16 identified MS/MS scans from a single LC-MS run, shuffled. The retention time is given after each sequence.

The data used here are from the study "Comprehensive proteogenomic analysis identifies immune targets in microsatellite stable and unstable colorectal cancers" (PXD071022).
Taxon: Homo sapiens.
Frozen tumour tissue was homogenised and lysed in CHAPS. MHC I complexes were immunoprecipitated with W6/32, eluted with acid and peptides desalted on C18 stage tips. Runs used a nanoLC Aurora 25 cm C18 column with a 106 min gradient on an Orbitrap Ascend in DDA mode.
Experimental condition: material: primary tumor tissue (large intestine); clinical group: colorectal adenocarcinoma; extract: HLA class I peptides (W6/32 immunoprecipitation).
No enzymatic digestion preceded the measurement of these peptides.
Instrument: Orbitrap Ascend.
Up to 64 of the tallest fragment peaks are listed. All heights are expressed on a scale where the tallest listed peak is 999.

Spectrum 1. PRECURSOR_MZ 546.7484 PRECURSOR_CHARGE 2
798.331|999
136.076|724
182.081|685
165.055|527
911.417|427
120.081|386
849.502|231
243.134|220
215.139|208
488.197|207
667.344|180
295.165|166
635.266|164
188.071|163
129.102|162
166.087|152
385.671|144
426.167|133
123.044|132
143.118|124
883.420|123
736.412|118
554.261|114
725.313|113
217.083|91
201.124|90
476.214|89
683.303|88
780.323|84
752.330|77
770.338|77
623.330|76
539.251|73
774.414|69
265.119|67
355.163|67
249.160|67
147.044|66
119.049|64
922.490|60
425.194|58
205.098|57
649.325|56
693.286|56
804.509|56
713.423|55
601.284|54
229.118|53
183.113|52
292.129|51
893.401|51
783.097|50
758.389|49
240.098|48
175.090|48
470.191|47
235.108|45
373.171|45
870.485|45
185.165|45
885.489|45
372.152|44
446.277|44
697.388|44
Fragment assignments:
- y1 +Y, 182.08
- y2 +L, 295.17
- b3 +DEK, 373.17
- b4 +D, 488.20
- b5 +F, 635.27
- b6 +Y, 798.33
- b7 +L, 911.42
- b3-H2O, 355.16
- b4-H2O, 470.19
- b6-H2O, 780.32
- b7-H2O, 893.40
- a2, 217.08
- a6, 770.34
- a7, 883.42
- int(DFY), 426.17
- int(DFYL), 539.25
- int(KDFY), 554.26
- immonium F, 120.08
- immonium Y, 136.08
Peptide call: DEKDFYLY 0.99
RT: 82.3 min

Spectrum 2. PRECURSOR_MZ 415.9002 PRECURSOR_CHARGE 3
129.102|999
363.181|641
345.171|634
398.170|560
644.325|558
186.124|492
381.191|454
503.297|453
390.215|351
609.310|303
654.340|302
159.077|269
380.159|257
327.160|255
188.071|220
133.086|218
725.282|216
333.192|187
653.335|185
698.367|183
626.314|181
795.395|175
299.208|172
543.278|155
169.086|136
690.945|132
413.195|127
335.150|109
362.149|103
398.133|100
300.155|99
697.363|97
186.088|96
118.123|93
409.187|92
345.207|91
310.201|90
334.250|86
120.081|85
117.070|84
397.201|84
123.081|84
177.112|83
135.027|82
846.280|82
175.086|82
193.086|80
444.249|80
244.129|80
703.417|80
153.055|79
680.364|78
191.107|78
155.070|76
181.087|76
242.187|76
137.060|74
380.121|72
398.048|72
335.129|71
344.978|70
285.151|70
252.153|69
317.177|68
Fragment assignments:
- y2 +KW, 333.19
- y3 +G, 390.22
- y4 +L, 503.30
- y4++, 252.15
- y6 +TV, 703.42
- b3 +DAI, 300.16
- b5 +KD, 543.28
- b6 +T, 644.33
- b6-H2O, 626.31
- a2, 159.08
- int(LGK), 299.21
Peptide call: DAIKDTVLGKW 0.99
RT: 84.3 min

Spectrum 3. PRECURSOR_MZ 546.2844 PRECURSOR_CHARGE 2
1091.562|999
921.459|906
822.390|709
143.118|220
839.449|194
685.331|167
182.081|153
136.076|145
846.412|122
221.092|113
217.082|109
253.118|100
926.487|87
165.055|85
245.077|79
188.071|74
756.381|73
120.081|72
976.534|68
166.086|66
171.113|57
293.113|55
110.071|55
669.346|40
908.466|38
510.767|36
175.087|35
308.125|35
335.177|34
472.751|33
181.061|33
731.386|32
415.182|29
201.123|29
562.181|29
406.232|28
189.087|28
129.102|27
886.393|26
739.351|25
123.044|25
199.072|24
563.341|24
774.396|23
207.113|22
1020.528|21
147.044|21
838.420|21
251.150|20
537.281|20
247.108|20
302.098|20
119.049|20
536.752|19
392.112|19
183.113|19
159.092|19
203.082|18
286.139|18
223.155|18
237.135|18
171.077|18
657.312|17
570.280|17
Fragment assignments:
- y1 +F, 166.09
- y2 +S, 253.12
- y5 +RFE, 685.33
- y6 +H, 822.39
- y7 +V, 921.46
- y8 +V, 1020.53
- y8++, 510.77
- b2 +AV, 171.11
- b5 +VHR, 563.34
- b7 +FE, 839.45
- b8 +S, 926.49
- b8-H2O, 908.47
- a2, 143.12
- precursor-H2O++, 537.28
- precursor, 1091.56
- int(ES-CO), 189.09
- int(ES-H2O), 199.07
- int(ES), 217.08
- int(VH), 237.14
- int(HRFE), 570.28
- immonium H, 110.07
- immonium F, 120.08
Peptide call: AVVHRFESF 0.99
RT: 55.2 min

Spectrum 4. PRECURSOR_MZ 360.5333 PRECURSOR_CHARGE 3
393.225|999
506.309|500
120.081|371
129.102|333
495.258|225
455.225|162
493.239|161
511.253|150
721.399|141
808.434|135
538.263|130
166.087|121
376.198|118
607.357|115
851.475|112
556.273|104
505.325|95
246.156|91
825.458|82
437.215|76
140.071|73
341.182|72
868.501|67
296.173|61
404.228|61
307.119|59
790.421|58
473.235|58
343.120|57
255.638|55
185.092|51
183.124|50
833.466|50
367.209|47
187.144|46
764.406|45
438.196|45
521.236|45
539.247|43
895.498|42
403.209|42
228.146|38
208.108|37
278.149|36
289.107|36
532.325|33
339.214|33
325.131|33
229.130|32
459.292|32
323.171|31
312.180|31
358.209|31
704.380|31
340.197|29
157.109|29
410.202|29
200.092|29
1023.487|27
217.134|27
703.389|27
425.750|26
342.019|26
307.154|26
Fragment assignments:
- y1 +F, 166.09
- y3 +RA, 393.23
- y4 +L, 506.31
- y5 +T, 607.36
- y6 +N, 721.40
- b4, 473.24
- y3-NH3, 376.20
- y6-H2O, 703.39
- y6-NH3, 704.38
- b3-H2O, 341.18
- b4-H2O, 455.23
- b5-H2O, 556.27
- b7-H2O, 825.46
- int(RA), 228.15
- immonium F, 120.08
Peptide call: ETKNTLRAF 0.99
RT: 41.5 min

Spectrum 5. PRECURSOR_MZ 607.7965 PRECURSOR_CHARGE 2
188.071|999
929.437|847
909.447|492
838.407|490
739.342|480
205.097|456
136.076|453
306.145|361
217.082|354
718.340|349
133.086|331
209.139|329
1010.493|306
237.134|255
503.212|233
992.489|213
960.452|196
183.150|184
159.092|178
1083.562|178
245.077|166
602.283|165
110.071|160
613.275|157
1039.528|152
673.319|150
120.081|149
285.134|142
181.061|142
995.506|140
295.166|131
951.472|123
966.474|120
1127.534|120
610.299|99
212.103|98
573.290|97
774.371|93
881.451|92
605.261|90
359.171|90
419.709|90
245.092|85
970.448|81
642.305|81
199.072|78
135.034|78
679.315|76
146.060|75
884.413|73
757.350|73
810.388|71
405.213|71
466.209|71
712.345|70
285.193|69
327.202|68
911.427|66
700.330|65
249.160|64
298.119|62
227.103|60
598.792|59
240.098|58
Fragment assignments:
- y1 +W, 205.10
- y2 +T, 306.15
- b2 +HV, 237.13
- b5 +PEF, 610.30
- b6 +E, 739.34
- b7 +V, 838.41
- b7++, 419.71
- b8 +A, 909.45
- b9 +T, 1010.49
- y3-H2O, 359.17
- y8-H2O, 960.45
- b9-H2O, 992.49
- a2, 209.14
- a8, 881.45
- precursor-H2O++, 598.79
- int(PEFE), 503.21
- int(PEFEV), 602.28
- int(PEFEVA), 673.32
- immonium H, 110.07
- immonium F, 120.08
- immonium W, 159.09
Peptide call: HVPEFEVATW 0.99
RT: 93.9 min

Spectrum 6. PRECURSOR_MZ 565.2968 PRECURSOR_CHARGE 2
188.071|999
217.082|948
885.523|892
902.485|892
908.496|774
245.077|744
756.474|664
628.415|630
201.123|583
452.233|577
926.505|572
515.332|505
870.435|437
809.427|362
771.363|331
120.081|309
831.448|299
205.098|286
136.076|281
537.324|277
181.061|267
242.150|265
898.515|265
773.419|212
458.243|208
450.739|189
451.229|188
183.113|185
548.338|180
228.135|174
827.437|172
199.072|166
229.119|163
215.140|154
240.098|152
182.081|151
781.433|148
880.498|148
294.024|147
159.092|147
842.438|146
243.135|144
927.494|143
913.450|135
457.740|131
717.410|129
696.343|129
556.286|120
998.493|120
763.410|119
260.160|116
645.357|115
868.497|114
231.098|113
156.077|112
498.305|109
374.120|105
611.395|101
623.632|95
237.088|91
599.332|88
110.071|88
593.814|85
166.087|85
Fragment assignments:
- y2 +QL, 260.16
- y4 +RV, 515.33
- y5 +L, 628.42
- y6 +Q, 756.47
- y7 +E, 885.52
- b2 +DE, 245.08
- b3 +E, 374.12
- b6 +QLR, 771.36
- b7 +V, 870.44
- b8 +Q, 998.49
- y2-H2O, 242.15
- y2-NH3, 243.14
- y4-NH3, 498.31
- y5-NH3, 611.40
- y7-NH3, 868.50
- a2, 217.08
- a7, 842.44
- precursor-H2O++, 556.29
Peptide call: DEEQLRVQL 0.99
Probably mixed in: EVANGRSLVW, charge 2, m/z 565.80; its peaks: y1 205.10, b2 229.12, y6 717.41, b8 827.44, y7 831.45, y8 902.49, b9 926.51
RT: 73.3 min

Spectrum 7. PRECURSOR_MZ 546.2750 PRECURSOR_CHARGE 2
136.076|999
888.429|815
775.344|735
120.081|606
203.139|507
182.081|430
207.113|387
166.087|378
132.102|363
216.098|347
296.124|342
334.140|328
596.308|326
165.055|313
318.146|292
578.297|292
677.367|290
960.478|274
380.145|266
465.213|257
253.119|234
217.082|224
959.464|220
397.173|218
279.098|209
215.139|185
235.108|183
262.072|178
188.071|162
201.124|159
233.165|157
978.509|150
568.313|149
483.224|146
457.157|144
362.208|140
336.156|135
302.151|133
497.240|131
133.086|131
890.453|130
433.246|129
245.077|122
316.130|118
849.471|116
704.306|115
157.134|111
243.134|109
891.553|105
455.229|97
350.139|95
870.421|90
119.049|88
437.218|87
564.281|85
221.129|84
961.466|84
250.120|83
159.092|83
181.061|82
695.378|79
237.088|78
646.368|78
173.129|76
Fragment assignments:
- y1 +Y, 182.08
- y2 +N, 296.12
- y3 +T, 397.17
- b2 +YA, 235.11
- b3 +T, 336.16
- b4 +F, 483.22
- b5 +I, 596.31
- b6 +V, 695.38
- y2-NH3, 279.10
- y3-NH3, 380.15
- b3-H2O, 318.15
- b4-H2O, 465.21
- b5-H2O, 578.30
- b6-H2O, 677.37
- a2, 207.11
- a4, 455.23
- a5, 568.31
- int(TFI), 362.21
- int(ATFI), 433.25
- immonium F, 120.08
- immonium Y, 136.08
Peptide call: YATFIVTNY 0.99
RT: 93.9 min

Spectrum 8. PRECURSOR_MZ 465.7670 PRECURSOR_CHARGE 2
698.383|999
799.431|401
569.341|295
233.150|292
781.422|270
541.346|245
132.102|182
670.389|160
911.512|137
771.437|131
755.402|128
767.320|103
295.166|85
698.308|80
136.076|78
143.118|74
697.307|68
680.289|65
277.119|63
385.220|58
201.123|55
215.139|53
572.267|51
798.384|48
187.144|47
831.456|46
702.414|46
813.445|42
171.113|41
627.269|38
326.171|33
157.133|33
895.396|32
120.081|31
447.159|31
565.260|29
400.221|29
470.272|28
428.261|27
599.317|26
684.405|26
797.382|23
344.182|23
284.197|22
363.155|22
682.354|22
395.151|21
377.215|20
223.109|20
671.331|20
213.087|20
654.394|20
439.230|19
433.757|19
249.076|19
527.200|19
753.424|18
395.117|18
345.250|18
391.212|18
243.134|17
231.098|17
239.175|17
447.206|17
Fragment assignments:
- y1 +L, 132.10
- y2 +T, 233.15
- y6, 702.41
- y7 +E, 831.46
- b3 +VER, 385.22
- b5 +AI, 569.34
- b6 +E, 698.38
- b7 +T, 799.43
- b7++, 400.22
- y2-H2O, 215.14
- y3-H2O, 344.18
- y6-H2O, 684.41
- y7-H2O, 813.45
- b4-NH3, 439.23
- b7-H2O, 781.42
- b7-H2O++, 391.21
- a2, 201.12
- a5, 541.35
- a6, 670.39
- a7, 771.44
- int(ET-H2O), 213.09
- int(ET), 231.10
- int(IE), 243.13
- int(ERAI), 470.27
Peptide call: VERAIETL 0.99
RT: 50.4 min

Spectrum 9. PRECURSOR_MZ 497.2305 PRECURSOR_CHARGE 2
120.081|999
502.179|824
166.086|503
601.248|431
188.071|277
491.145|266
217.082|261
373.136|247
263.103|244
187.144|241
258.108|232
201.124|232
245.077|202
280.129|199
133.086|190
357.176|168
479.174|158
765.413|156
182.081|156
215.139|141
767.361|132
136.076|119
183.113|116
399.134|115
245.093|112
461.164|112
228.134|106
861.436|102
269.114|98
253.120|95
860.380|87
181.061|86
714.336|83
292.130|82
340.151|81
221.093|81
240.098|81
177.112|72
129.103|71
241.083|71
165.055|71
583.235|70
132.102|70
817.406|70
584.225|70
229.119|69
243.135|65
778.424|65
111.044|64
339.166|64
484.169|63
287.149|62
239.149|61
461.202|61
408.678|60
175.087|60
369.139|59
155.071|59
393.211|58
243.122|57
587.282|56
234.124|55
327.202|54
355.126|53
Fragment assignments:
- y1 +F, 166.09
- y2 +N, 280.13
- y3 +I, 393.21
- b2 +DE, 245.08
- b3 +Q, 373.14
- b4 +E, 502.18
- b5 +V, 601.25
- b6 +I, 714.34
- y2-NH3, 263.10
- b3-H2O, 355.13
- b4-H2O, 484.17
- b5-H2O, 583.24
- b5-NH3, 584.23
- a2, 217.08
- int(EV-CO), 201.12
- int(IN), 228.13
- int(EV), 229.12
- int(EQ-H2O), 240.10
- int(EQ), 258.11
- int(VIN), 327.20
- int(QEV-H2O), 339.17
- int(QEV), 357.18
- immonium F, 120.08
Peptide call: DEQEVINF 0.99
RT: 82.6 min

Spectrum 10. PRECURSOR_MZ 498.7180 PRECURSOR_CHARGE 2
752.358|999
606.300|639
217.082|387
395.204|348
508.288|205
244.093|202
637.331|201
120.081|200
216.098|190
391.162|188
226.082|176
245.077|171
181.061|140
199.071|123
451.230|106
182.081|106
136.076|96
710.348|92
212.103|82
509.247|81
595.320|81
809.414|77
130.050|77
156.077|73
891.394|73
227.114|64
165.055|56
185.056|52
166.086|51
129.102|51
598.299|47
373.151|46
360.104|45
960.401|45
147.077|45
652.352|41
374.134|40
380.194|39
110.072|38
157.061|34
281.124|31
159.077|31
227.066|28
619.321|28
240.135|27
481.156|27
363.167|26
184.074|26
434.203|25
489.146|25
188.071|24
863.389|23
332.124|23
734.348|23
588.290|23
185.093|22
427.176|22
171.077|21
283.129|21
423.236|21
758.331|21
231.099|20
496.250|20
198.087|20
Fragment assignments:
- y1 +Y, 182.08
- y3 +RG, 395.20
- y4 +I, 508.29
- y5 +E, 637.33
- y6 +D, 752.36
- b2 +DE, 245.08
- b3 +D, 360.10
- b4 +E, 489.15
- b6 +IR, 758.33
- y5-H2O, 619.32
- y6-H2O, 734.35
- y7-H2O, 863.39
- b2-H2O, 227.07
- a2, 217.08
- immonium Y, 136.08
Peptide call: DEDEIRGY 0.99
RT: 42.0 min

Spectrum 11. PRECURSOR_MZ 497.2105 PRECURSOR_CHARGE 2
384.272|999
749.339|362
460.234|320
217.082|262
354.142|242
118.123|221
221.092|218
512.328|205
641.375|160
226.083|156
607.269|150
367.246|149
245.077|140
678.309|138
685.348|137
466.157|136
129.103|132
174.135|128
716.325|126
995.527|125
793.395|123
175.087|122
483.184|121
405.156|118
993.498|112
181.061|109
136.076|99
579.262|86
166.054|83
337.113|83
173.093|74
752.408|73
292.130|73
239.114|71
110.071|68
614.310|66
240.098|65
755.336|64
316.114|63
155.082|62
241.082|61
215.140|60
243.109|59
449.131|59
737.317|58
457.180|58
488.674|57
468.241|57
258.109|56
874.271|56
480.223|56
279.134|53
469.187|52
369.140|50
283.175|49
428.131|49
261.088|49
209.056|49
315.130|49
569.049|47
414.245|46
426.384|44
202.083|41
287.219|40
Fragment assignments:
- y4, 460.23
- y5 +M[Oxidation], 607.27
- y6 +A, 678.31
- y7 +A, 749.34
- b2 +DE, 245.08
- b3 +A, 316.11
- y6-CH4SO, 614.31
- y7-CH4SO, 685.35
- b4-H2O, 369.14
- a2, 217.08
Peptide call: DEAAM[Oxidation]PRGM 0.85; else DEAAMPRGM[Oxidation] 0.10
Positional isomers that this scan does not fully resolve.
RT: 25.1 min

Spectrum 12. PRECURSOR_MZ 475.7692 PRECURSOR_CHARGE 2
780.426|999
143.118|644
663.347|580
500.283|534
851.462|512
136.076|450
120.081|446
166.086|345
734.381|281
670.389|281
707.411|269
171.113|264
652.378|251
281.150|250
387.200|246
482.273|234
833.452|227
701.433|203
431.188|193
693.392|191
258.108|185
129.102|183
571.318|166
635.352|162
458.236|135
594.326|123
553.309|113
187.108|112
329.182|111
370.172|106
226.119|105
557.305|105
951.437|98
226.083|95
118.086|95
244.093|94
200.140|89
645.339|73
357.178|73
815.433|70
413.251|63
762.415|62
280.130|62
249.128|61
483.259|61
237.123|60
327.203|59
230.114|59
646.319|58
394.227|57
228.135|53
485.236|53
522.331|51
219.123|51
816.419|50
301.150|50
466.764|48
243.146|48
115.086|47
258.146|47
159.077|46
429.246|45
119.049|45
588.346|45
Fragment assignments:
- y1 +V, 118.09
- y2 +Y, 281.15
- y4 +KL, 522.33
- y6 +GN, 693.39
- y7 +S, 780.43
- y8 +A, 851.46
- b2 +VA, 171.11
- b3 +S, 258.15
- b6 +GNK, 557.31
- b7 +L, 670.39
- b8 +Y, 833.45
- y7-H2O, 762.42
- b7-H2O, 652.38
- b8-NH3, 816.42
- a2, 143.12
- precursor-H2O++, 466.76
- int(AS), 159.08
- int(NK), 243.15
- int(SGNK), 387.20
- int(GNKL), 413.25
- immonium Y, 136.08
Peptide call: VASGNKLYV 0.99
RT: 45.7 min

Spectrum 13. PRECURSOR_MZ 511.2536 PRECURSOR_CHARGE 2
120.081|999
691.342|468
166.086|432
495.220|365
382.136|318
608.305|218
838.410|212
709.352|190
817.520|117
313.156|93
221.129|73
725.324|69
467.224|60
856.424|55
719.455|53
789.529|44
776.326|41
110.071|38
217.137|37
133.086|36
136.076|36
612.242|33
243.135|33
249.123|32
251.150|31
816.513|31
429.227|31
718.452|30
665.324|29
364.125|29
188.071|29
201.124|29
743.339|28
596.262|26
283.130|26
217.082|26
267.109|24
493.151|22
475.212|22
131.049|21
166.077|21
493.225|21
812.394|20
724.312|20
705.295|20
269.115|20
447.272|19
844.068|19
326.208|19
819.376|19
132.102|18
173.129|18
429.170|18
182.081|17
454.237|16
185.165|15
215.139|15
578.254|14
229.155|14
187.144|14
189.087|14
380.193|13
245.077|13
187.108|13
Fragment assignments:
- y1 +F, 166.09
- y2 +F, 313.16
- b2 +DE, 245.08
- b3 +H, 382.14
- b4 +L, 495.22
- b5 +I, 608.31
- b6 +T, 709.35
- b7 +F, 856.42
- b3-H2O, 364.13
- b6-H2O, 691.34
- b7-H2O, 838.41
- a2, 217.08
- a4, 467.22
- int(IT-CO), 187.14
- int(IT), 215.14
- int(TF-CO), 221.13
- int(TF), 249.12
- int(HL), 251.15
- int(EH), 267.11
- int(EHL), 380.19
- immonium H, 110.07
- immonium F, 120.08
Peptide call: DEHLITFF 0.99
RT: 110.7 min

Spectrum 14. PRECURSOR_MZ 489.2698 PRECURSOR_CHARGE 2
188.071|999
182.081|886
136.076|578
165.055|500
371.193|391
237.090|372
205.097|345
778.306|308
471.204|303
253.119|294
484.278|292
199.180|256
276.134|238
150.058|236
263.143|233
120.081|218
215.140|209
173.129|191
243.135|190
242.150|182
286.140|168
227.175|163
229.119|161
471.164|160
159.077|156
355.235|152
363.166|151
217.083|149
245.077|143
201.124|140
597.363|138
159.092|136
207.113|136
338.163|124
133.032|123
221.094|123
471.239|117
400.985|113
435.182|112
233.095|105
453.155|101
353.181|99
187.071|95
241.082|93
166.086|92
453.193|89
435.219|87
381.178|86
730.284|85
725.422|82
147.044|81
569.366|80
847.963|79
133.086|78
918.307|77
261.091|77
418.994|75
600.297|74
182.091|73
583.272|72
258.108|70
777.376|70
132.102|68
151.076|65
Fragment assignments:
- y1 +Y, 182.08
- y2 +A, 253.12
- y3 +Q, 381.18
- b2 +LE, 243.14
- b3 +Q, 371.19
- b4 +L, 484.28
- b5 +L, 597.36
- b6 +Q, 725.42
- y3-H2O, 363.17
- b3-H2O, 353.18
- a2, 215.14
- a5, 569.37
- int(QLL), 355.24
- immonium Y, 136.08
Peptide call: LEQLLQAY 0.99
RT: 85.5 min

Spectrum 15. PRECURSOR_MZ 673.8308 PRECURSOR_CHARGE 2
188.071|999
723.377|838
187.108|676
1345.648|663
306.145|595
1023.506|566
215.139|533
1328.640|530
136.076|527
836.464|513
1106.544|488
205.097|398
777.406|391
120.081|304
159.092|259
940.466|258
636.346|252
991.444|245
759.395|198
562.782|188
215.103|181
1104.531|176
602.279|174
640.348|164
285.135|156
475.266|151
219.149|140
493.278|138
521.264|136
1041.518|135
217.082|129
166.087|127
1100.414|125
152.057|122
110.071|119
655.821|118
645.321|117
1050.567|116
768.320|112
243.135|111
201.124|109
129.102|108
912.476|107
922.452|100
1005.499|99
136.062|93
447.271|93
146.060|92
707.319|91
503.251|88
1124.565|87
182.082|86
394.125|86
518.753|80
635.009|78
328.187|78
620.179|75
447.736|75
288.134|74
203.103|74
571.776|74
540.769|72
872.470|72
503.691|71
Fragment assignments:
- y1 +W, 205.10
- y2 +T, 306.15
- y5 +HYT, 707.32
- y7 +HF, 991.44
- y8 +L, 1104.53
- b2 +EI, 243.14
- b4 +LH, 493.28
- b5 +F, 640.35
- b6 +H, 777.41
- b7 +Y, 940.47
- b8 +T, 1041.52
- b8++, 521.26
- y2-H2O, 288.13
- b4-H2O, 475.27
- b6-H2O, 759.40
- b7-H2O, 922.45
- b8-H2O, 1023.51
- b9-H2O, 1124.57
- b9-H2O++, 562.78
- a2, 215.14
- a7, 912.48
- int(TT), 203.10
- int(HF), 285.14
- immonium H, 110.07
- immonium F, 120.08
- immonium Y, 136.08
- immonium W, 159.09
Peptide call: EILHFHYTTW 0.99
RT: 91.4 min

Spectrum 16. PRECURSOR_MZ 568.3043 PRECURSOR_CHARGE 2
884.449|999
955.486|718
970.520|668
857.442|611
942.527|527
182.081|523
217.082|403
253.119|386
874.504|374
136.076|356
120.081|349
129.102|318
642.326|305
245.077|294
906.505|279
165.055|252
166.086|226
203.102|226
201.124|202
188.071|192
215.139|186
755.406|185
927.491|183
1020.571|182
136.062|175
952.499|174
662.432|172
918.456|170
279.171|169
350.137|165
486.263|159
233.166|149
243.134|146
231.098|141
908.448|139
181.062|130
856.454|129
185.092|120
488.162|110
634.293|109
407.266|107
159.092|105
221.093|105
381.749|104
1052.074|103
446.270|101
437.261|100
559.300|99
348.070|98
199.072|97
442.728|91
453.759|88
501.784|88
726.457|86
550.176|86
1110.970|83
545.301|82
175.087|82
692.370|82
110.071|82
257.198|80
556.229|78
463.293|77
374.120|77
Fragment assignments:
- y1 +F, 166.09
- y2 +I, 279.17
- y3 +K, 407.27
- y6++ +NLK, 381.75
- y7++ +E, 446.27
- y8 +E, 1020.57
- b2 +DE, 245.08
- b3 +E, 374.12
- b4 +N, 488.16
- b7 +LKK, 857.44
- b8 +I, 970.52
- y7-NH3, 874.50
- y7-H2O++, 437.26
- y8-H2O++, 501.78
- a2, 217.08
- a8, 942.53
- precursor-H2O++, 559.30
- immonium F, 120.08
Peptide call: DEENLKKIF 0.99
RT: 67.0 min